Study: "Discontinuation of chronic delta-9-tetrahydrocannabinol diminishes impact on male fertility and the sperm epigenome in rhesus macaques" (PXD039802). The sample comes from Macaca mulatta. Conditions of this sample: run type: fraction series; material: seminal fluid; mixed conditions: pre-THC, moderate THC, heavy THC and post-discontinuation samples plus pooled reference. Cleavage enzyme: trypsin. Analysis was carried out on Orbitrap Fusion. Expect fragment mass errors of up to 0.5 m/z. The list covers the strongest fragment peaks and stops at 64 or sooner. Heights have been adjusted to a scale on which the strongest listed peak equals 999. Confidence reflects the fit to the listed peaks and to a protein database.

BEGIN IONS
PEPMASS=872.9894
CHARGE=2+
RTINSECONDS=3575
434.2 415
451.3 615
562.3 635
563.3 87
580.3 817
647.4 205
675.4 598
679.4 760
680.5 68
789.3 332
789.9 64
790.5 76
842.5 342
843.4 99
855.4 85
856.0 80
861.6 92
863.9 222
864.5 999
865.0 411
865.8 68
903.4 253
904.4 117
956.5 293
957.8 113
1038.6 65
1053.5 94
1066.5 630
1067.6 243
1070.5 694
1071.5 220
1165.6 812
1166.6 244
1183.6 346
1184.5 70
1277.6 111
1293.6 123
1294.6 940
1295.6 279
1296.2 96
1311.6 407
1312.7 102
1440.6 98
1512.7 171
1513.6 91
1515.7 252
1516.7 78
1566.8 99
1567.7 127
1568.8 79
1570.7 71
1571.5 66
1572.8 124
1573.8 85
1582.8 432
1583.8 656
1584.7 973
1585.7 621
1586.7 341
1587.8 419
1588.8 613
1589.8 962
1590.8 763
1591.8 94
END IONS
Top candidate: (tmtpro)-EQINNYVEK(tmtpro)
Confidence in the match: high, 99%
Modifications: a TMTpro tag on the N-terminus and a TMTpro tag on K9
Elemental formula: C65[13C]14H127N15[15N]4O24
Calculated monoisotopic mass: 1743.9652 Da
Precursor error: -0.6 ppm
Protein match: Alpha-1-antitrypsin (LOC701220, A0A5F8ANV5)
Protein positions: 180-188
Taxon: Macaca mulatta
Order taken from the database: none
Peak labels: 1294.6 b8 | 580.3 y2 | 1165.6 b7 | 679.4 y3 | 1070.5 y6 | 562.3 b2 | 1066.5 b6 | 451.3 y1 | 675.4 b3 | 434.2 b1 | 1311.6 y8 | 1183.6 y7 | 842.5 y4 | 789.3 b4 | 956.5 y5 | 1295.6 b8 iso1 | 903.4 b5 | 1166.6 b7 iso1 | 1067.6 b6 iso1 | 863.9 precursor-H2O++ | 1071.5 y6 iso1 | 647.4 a3 | 1293.6 y8-H2O | 904.4 b5 iso1 | 1277.6 b8-NH3 | 1312.7 y8 iso1 | 843.4 y4 iso1 | 1053.5 y6-NH3 | 1184.5 y7 iso1 | 680.5 y3 iso1 | 1038.6 a6